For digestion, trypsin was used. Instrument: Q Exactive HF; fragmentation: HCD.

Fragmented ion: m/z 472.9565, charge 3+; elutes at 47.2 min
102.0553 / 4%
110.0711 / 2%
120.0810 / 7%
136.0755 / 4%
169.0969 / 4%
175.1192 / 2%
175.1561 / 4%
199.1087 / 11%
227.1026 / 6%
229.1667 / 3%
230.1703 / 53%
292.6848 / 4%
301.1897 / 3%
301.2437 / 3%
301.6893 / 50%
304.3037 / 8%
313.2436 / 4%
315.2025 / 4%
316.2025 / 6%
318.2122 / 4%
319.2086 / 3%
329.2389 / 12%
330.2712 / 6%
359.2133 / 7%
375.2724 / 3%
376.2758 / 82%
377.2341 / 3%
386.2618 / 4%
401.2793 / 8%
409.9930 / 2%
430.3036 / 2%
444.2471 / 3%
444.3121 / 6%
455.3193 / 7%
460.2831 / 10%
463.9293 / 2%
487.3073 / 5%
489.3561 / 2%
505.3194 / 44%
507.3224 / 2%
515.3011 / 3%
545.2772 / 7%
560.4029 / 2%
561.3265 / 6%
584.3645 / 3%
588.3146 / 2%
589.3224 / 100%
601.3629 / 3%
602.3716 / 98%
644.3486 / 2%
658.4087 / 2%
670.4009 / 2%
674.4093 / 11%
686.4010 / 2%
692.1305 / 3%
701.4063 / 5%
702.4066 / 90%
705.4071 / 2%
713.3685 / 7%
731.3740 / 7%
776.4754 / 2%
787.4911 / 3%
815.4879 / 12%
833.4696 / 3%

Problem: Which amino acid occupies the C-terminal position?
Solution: Lysine [K].

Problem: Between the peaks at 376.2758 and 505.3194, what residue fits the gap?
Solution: The step is 129.0436; glutamate (E) has residue mass 129.0426 and matches it.

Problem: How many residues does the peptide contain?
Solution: The peptide has 8 residues.

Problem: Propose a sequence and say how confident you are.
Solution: [+229.1629]-VMELLPEK[+229.1629] (prob. 99%)

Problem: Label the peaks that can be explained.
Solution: y1+ = 376.2758 | y2+ = 505.3194 | y3+ = 602.3716 | y3++ = 301.6893 | b1+ = 329.2389 | b2+ = 460.2831 | b3+ = 589.3224 | b4+ = 702.4066 | b5+ = 815.4879 | y2-H2O+ = 487.3073 | y3-H2O+ = 584.3645 | y3-H2O++ = 292.6848 | a1+ = 301.2437 | a3+ = 561.3265 | a4+ = 674.4093 | a5+ = 787.4911 | internal-PE-CO = 199.1087 | internal-PE = 227.1026 | imm. E = 102.0553 | cleaved tag = 230.1703

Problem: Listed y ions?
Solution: y1, y2 and y3.

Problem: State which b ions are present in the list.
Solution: b1, b2, b3, b4 and b5.

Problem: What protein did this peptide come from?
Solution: Rab3 GTPase-activating protein non-catalytic subunit (Rab3gap2, Q5U1Z0), residues 1359 to 1366; number of other genes with the same peptide: 1.